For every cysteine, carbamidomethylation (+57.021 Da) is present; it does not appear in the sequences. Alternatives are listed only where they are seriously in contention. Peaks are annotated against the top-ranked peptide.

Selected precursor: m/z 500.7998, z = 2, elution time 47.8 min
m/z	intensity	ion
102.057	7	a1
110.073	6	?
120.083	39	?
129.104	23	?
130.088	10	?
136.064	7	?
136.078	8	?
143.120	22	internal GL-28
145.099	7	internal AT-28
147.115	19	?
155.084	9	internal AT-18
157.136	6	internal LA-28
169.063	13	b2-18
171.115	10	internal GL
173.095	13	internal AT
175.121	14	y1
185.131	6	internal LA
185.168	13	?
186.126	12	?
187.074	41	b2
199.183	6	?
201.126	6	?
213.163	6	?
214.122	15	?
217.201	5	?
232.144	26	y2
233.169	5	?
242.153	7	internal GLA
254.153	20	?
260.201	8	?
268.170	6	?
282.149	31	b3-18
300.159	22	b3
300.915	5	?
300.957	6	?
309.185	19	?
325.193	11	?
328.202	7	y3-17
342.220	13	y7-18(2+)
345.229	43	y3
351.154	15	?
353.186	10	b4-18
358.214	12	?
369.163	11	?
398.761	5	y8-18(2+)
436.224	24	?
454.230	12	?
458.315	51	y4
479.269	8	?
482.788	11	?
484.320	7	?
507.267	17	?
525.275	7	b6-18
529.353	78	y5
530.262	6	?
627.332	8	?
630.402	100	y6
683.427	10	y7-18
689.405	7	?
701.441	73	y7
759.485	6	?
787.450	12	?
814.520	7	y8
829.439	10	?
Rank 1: EGLATAIIGR
Estimated confidence: secure
Modified residues: none | Elemental formula: C43H77N13O14 | Calculated monoisotopic mass: 999.5713 Da | Cleavages seen: 8 of 9 | Stretches of unproven order: E1-G2

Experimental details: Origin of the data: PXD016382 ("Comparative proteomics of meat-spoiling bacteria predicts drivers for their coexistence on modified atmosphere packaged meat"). The peptides result from digestion with trypsin. MS instrument: Q Exactive HF-X | fragmentation: HCD.